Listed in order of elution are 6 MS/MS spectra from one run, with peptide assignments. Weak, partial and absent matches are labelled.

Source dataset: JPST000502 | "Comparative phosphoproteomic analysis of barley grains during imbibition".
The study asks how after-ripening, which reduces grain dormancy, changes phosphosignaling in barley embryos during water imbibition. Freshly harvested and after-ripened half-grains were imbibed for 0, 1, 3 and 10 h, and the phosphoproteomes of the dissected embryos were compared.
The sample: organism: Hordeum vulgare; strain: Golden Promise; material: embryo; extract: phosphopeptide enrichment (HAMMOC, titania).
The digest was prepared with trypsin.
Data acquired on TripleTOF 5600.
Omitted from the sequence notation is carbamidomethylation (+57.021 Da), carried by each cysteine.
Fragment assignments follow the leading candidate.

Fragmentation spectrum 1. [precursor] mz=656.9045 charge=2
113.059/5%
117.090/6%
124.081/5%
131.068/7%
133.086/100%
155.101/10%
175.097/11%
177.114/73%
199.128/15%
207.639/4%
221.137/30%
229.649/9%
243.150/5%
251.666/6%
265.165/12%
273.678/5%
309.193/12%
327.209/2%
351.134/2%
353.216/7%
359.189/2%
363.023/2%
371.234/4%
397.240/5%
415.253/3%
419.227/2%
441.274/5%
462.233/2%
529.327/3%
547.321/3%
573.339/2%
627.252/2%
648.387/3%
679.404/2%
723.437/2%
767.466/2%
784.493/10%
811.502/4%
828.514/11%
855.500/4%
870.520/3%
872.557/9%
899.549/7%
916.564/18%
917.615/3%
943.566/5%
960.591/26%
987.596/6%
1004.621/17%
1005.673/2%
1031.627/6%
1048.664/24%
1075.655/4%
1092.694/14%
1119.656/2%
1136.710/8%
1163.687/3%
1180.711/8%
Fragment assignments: nothing assigned
Best hit: not identified
Measured neutral mass: 1311.794 Da

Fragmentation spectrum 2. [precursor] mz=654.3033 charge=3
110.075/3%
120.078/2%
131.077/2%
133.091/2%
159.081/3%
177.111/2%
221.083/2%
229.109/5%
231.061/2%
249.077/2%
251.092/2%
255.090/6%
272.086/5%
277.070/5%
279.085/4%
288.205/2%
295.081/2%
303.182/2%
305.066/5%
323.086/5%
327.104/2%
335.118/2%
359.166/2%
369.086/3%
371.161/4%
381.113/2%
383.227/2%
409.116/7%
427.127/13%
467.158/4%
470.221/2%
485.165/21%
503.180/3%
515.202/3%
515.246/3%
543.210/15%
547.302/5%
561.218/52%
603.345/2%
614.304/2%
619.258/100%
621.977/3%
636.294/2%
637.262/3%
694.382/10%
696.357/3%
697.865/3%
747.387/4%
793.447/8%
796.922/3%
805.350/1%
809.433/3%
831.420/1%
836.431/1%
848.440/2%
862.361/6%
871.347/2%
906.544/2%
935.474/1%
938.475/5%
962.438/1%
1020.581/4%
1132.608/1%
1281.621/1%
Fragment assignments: nothing assigned
Best hit: unassigned
Measured neutral mass: 1959.888 Da

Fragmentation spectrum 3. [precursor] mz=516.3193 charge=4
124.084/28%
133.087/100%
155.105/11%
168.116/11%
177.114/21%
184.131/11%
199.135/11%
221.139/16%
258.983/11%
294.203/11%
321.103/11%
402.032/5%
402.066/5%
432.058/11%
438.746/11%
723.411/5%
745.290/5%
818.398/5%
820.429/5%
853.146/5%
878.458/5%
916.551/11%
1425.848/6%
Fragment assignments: nothing assigned
Best hit: none found
Measured neutral mass: 2061.248 Da

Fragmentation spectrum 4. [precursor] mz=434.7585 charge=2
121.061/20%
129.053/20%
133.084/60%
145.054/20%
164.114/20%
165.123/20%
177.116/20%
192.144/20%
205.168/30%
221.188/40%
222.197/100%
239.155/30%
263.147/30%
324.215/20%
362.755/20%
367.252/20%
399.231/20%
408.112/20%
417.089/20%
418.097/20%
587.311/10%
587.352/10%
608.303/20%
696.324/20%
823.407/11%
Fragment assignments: nothing assigned
Best hit: no peptide assigned
Measured neutral mass: 867.502 Da

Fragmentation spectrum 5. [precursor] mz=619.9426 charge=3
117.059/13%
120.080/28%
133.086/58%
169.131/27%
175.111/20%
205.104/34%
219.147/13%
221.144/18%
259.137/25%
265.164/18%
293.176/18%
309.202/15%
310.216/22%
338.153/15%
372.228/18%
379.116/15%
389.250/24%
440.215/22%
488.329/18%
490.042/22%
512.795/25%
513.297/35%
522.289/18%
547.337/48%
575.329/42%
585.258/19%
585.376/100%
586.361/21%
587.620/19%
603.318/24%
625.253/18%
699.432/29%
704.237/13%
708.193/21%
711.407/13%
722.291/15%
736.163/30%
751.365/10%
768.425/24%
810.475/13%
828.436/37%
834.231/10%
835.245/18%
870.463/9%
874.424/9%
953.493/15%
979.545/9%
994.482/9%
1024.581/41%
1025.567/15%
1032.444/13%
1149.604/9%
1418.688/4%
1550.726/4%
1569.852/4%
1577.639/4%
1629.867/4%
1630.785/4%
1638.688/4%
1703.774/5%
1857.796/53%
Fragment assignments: nothing assigned
Best hit: unknown
Measured neutral mass: 1856.806 Da

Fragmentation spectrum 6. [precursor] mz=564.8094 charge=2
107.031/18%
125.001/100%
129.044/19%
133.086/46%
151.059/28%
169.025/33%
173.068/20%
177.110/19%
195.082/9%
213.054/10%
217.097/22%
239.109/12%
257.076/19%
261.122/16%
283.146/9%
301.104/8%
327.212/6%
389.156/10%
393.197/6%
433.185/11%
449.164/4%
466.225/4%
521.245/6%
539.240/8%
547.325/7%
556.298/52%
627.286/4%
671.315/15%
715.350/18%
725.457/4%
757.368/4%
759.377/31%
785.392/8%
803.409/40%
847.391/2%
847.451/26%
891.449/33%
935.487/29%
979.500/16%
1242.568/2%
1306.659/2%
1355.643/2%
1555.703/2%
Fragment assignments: nothing assigned
Best hit: not identified
Measured neutral mass: 1127.604 Da